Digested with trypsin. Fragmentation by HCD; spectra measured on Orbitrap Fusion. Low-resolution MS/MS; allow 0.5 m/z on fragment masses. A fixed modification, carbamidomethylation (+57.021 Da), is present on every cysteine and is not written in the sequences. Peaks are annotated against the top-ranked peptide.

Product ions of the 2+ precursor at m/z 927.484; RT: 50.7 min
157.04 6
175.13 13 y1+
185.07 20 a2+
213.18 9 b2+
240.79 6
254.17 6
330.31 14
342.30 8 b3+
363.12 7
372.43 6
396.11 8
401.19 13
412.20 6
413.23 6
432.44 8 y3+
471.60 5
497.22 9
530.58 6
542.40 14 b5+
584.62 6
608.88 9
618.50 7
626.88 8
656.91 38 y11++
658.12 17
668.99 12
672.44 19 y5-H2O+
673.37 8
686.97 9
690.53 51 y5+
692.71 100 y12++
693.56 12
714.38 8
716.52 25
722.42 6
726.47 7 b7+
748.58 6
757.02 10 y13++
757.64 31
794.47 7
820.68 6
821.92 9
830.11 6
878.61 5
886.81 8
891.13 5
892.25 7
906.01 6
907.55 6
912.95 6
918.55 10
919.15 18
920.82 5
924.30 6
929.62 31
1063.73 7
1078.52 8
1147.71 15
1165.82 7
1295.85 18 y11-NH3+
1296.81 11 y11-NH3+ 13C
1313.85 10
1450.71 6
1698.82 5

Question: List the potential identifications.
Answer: VIEEAPSPLLDEETRR
Estimated confidence: very high

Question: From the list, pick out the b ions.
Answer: b2, b3, b5 and b7.